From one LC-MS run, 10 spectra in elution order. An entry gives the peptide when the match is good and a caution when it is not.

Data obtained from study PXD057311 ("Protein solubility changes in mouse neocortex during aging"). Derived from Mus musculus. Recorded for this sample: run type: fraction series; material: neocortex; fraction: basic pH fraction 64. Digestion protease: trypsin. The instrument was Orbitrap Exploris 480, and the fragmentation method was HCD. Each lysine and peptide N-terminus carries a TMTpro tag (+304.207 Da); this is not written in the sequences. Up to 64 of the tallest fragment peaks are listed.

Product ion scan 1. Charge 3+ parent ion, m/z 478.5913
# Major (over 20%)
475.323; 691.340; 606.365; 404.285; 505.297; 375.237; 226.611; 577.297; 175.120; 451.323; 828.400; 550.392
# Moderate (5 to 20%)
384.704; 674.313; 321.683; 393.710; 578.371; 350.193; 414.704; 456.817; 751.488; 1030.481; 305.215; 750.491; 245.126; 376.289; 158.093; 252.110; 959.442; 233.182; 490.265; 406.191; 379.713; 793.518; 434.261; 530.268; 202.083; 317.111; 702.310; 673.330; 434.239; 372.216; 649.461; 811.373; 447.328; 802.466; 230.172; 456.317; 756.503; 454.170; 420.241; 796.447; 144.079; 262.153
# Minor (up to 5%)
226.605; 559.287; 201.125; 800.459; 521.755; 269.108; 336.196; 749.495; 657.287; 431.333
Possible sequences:
1) VAMHNSDLSR | near certain
Monoisotopic mass: 1432.7417 Da
Precursor error: +7.2 ppm
Matched intensity: 65%
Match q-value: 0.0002
Measured neutral mass: 1432.752 Da
Marked peaks:
b2	475.32
y6	691.34
b3	606.37
b1	404.29
y3	375.24
y5	577.30
y1	175.12
y7	828.40
y6-NH3	674.31
a3	578.37
y7++	414.70
y9	1030.48
tag ion	305.22
y2-NH3	245.13
a1	376.29
y1-NH3	158.09
internal HN	252.11
y8	959.44
y4	490.27
y7-NH3++	406.19
b7++	530.27
internal NS	202.08
internal NSD	317.11
y6-H2O	673.33
b4++	372.22
y7-NH3	811.37
a2	447.33
internal HNSD	454.17
y2	262.15
y5-H2O	559.29
internal LS	201.13
b7-NH3++	521.76
internal MH	269.11

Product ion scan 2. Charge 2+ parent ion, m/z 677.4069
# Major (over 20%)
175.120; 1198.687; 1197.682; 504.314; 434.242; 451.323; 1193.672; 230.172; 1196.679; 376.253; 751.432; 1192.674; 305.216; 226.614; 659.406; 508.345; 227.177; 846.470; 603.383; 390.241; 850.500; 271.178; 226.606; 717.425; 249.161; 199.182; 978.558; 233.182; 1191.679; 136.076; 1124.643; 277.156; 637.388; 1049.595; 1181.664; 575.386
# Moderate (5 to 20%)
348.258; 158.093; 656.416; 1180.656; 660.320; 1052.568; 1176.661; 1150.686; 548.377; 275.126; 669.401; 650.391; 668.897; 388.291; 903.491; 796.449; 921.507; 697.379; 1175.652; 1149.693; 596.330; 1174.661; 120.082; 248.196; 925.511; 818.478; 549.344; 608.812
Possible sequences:
1) AQVNEGK | near certain
Monoisotopic mass: 1352.7909 Da
Precursor error: +6.2 ppm
Matched intensity: 33%
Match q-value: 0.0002
Measured neutral mass: 1352.799 Da
Marked peaks:
b2	504.31
y1	451.32
b1	376.25
y4	751.43
tag ion	305.22
y2	508.35
b5	846.47
b3	603.38
y5	850.50
b4	717.43
y6	978.56
y3	637.39
a3	575.39
a1	348.26
prec-NH3++ isotope	669.40
prec-NH3++	668.90
b6	903.49
a5	818.48

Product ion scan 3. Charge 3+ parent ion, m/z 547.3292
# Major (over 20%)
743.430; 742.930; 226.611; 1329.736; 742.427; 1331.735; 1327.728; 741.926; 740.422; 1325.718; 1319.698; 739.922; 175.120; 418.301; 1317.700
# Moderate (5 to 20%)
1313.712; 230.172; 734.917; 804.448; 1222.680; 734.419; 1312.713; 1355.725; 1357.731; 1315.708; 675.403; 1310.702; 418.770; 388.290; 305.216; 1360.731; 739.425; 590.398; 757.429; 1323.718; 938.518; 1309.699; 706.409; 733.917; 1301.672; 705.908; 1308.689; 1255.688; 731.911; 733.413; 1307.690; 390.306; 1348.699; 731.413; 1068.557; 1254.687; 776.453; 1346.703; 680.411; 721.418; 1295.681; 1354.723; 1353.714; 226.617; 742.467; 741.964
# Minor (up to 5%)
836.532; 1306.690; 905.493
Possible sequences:
1) IEQETQKR | very likely
Monoisotopic mass: 1638.9550 Da
Precursor error: +6.6 ppm
Matched intensity: 13%
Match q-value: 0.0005
Measured neutral mass: 1638.966 Da
Marked peaks:
y1	175.12
b1	418.30
b4	804.45
y7	1222.68
b3	675.40
y4++	418.77
tag ion	305.22
y2-NH3	590.40
a1	390.31
a4	776.45
y4	836.53
b5	905.49

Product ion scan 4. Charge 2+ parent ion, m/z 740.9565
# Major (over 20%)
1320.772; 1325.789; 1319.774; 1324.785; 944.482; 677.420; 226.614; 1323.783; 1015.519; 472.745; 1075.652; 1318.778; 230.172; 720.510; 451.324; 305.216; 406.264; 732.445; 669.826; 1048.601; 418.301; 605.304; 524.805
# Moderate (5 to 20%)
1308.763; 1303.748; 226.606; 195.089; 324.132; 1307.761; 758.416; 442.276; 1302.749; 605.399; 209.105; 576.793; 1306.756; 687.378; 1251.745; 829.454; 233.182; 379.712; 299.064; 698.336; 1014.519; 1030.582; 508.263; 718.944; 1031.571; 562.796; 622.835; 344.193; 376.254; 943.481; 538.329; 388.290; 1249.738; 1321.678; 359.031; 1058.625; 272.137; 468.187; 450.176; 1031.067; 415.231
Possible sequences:
1) TPEEIRK | toss-up
2) TPEELRK | toss-up
Measured neutral mass: 1479.898 Da
Marked peaks (top candidate):
y6	1075.65
y3	720.51
y1	451.32
tag ion	305.22
b1	406.26
prec-NH3++	732.45
y6++	538.33
y6-NH3	1058.63

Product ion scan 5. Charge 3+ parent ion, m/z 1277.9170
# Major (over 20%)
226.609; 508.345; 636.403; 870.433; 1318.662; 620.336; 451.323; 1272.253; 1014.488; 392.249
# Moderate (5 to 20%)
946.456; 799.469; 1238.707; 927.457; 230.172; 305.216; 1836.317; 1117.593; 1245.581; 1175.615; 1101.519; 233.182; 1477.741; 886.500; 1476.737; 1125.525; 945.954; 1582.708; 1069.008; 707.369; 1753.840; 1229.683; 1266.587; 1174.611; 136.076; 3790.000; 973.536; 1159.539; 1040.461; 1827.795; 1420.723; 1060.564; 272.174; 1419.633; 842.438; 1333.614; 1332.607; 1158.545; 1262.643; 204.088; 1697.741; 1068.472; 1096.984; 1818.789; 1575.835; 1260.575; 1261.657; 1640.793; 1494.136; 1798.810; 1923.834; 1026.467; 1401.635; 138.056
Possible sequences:
1) SGGNSYGSSGSSSYNTGSHGGYGTGSGGSSSYQGK | near certain
Monoisotopic mass: 3830.7137 Da
Precursor error: +4.0 ppm
Matched intensity: 65%
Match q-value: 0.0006
Measured neutral mass: 3830.729 Da
Marked peaks:
y2	508.35
y3	636.40
b6	870.43
y11	1318.66
b4	620.34
y1	451.32
prec-NH3+++	1272.25
b8	1014.49
b1	392.25
y17++ isotope	946.46
y4	799.47
b7	927.46
tag ion	305.22
y8	1117.59
b11	1245.58
y9 isotope	1175.62
b9	1101.52
y13 isotope	1477.74
y5	886.50
y13	1476.74
y21++	1125.53
y17++	945.95
b14	1582.71
b5	707.37
y16	1753.84
y9	1174.61
imm Y	136.08
y6	973.54
b10 isotope	1159.54
y7	1060.56
b13	1419.63
a6	842.44
b12 isotope	1333.61
b12	1332.61
b10	1158.55
b20++	1068.47
b21++	1096.98
y10	1261.66
b18-H2O	1923.83
b13-H2O	1401.64

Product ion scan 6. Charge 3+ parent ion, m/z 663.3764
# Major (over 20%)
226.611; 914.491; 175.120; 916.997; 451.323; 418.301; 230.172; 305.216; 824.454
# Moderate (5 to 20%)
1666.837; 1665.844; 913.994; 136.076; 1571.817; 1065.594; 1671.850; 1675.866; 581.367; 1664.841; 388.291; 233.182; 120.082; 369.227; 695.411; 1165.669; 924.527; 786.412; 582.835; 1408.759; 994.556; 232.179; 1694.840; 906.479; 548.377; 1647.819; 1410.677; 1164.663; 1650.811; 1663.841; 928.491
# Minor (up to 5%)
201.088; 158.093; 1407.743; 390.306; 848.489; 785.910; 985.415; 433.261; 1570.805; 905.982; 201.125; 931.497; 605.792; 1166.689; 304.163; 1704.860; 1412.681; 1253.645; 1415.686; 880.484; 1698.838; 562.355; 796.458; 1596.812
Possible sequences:
1) LYNEVAEEKER | near certain
Monoisotopic mass: 1987.0872 Da
Precursor error: +10.2 ppm
Matched intensity: 31%
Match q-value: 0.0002
Measured neutral mass: 1987.107 Da
Marked peaks:
y1	175.12
b1	418.30
tag ion	305.22
b4	824.45
imm Y	136.08
y6	1065.59
b2	581.37
b3	695.41
y7 isotope	1165.67
y10++ isotope	786.41
y7++	582.84
b6	994.56
y7	1164.66
y1-NH3	158.09
y9	1407.74
a1	390.31
y4-NH3	848.49
y10++	785.91
y4++	433.26
y10	1570.81
y2	304.16
a4	796.46

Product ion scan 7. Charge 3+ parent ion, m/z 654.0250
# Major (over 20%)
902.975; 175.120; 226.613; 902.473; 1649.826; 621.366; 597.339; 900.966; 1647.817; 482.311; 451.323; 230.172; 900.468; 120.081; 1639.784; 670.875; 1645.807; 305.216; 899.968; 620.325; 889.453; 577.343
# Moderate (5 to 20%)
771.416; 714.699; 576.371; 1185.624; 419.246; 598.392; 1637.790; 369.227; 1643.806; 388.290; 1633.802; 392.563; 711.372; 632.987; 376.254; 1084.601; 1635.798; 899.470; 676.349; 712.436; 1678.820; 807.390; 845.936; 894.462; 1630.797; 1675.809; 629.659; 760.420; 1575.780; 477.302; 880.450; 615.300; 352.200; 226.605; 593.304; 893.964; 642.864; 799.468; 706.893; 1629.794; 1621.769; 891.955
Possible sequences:
1) AEDTKMQEIMR | near certain
Monoisotopic mass: 1959.0415 Da
Precursor error: +6.0 ppm
Matched intensity: 18%
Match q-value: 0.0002
Measured neutral mass: 1959.053 Da
Marked peaks:
y1	175.12
y8++	670.88
tag ion	305.22
b3	620.33
b5++	577.34
b8++	771.42
y3	419.25
b1	376.25
y5	676.35
y6	807.39
a2	477.30
b6++	642.86
b7++	706.89

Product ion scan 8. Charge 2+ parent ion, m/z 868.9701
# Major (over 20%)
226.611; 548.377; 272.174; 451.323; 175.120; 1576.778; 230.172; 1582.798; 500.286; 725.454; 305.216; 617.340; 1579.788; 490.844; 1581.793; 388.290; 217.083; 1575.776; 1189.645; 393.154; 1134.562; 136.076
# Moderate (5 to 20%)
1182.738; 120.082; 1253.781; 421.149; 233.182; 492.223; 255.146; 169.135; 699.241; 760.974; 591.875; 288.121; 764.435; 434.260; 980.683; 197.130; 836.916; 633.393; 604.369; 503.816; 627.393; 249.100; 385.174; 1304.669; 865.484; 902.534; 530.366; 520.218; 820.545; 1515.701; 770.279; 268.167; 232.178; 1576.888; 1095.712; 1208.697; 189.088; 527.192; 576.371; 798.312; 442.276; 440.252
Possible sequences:
1) GGTLMTVTGDVEPR | very likely
Monoisotopic mass: 1735.9099 Da
Precursor error: +9.0 ppm
Matched intensity: 17%
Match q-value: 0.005
Measured neutral mass: 1735.926 Da
Marked peaks:
y2	272.17
y1	175.12
y4	500.29
tag ion	305.22
y2-NH3	255.15
b5	764.44
b4	633.39
b6	865.48
Likely also present: EGLPFGTDGTGNIR, charge 2, m/z 869.47; its peaks: b3 604.37, y6 617.34, y11 1134.56, y13 1304.67

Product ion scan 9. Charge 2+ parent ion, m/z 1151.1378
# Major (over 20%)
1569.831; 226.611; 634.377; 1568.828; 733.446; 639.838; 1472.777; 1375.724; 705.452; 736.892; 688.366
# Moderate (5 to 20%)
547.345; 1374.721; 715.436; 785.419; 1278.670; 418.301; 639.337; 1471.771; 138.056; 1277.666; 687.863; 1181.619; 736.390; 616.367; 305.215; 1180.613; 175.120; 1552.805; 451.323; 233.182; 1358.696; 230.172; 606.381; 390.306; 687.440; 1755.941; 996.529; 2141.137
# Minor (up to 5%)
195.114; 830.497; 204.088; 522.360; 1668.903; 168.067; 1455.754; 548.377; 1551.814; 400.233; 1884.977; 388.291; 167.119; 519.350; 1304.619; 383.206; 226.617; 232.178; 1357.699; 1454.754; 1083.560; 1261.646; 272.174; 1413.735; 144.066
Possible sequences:
1) LESVPPPPPSPSAAAAGAPGAR | near certain
Monoisotopic mass: 2300.2449 Da
Precursor error: +7.0 ppm
Matched intensity: 53%
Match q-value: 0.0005
Measured neutral mass: 2300.261 Da
Marked peaks:
b3	634.38
y18	1568.83
b4	733.45
y16 isotope	1375.72
a4	705.45
b2	547.35
y16	1374.72
b4-H2O	715.44
y15 isotope	1278.67
b1	418.30
y15++	639.34
y17	1471.77
y15	1277.67
y16++	687.86
y17++	736.39
b3-H2O	616.37
tag ion	305.22
y14	1180.61
y1	175.12
y18-NH3 isotope	1552.81
a3	606.38
a1	390.31
y12	996.53
internal PP	195.11
b5	830.50
y17-NH3 isotope	1455.75
y18-NH3	1551.81
y4	400.23
internal PP-CO	167.12
a2	519.35
y4-NH3	383.21
y16-NH3	1357.70
y17-NH3	1454.75
y13	1083.56

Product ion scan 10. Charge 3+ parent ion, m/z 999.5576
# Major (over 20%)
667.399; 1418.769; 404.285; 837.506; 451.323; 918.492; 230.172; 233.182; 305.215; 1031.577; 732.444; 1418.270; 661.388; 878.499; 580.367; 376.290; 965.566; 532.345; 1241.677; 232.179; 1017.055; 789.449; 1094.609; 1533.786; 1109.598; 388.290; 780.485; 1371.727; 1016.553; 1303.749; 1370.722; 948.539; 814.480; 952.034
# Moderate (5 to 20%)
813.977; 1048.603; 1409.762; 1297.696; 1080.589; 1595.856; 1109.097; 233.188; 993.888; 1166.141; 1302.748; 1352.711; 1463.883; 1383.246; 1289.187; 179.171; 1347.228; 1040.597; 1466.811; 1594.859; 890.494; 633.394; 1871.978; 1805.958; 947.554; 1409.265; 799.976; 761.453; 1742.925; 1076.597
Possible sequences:
1) VQEQELKYEFEQGLSEK | near certain
Monoisotopic mass: 2995.6324 Da
Precursor error: +6.2 ppm
Matched intensity: 70%
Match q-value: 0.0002
Measured neutral mass: 2995.651 Da
Marked peaks:
y3	667.40
b1	404.29
y5	837.51
y1	451.32
b5	918.49
tag ion	305.22
b6	1031.58
b7++	732.44
b3	661.39
b9++	878.50
y2	580.37
a1	376.29
y6	965.57
b2	532.35
y8	1241.68
b11++ isotope	1017.06
b4	789.45
y7	1094.61
y10	1533.79
b13++ isotope	1109.60
y4	780.49
y9 isotope	1371.73
b11++	1016.55
y9	1370.72
y6-NH3	948.54
b8++ isotope	814.48
b10++	952.03
b8++	813.98
b12++	1080.59
b13++	1109.10
prec-NH3+++	993.89
y9-H2O	1352.71
b7	1463.88
a5	890.49
a3	633.39
y6-H2O	947.55
a4	761.45
y7-H2O	1076.60